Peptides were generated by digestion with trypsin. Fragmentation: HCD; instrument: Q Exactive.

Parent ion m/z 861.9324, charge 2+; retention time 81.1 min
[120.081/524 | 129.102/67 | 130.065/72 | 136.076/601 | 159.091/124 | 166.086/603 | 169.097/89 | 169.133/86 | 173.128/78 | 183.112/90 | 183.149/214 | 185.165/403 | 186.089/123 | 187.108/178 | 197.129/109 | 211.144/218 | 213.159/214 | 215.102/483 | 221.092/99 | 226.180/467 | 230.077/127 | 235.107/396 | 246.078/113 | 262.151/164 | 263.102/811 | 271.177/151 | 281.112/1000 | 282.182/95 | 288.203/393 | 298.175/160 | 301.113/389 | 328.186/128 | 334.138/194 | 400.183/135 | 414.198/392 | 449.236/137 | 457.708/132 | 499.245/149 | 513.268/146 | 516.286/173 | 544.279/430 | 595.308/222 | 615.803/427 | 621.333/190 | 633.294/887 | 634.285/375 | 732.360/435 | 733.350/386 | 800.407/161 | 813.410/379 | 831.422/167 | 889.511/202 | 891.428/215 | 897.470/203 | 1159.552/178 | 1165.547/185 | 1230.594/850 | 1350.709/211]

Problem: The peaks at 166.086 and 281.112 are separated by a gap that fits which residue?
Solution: The distance between the peaks is 115.026, which fits the residue mass of aspartate (D), 115.027.

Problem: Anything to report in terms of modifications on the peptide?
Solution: None.

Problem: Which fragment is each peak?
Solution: 120.081 [immonium F] | 166.086 [y1] | 235.107 [a2] | 263.102 [b2] | 281.112 [y2] | 282.182 [API internal] | 298.175 [PIS internal] | 301.113 [DNA internal] | 328.186 [LVD internal] | 334.138 [b3] | 400.183 [VDNA internal] | 414.198 [DNAL internal] | 544.279 [b5] | 732.360 [b7] | 813.410 [b8-18] | 831.422 [b8] | 1159.552 [b11] | 1230.594 [b12]

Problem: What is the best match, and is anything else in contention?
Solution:
  FDAPISTVVDNALVDF (0.99)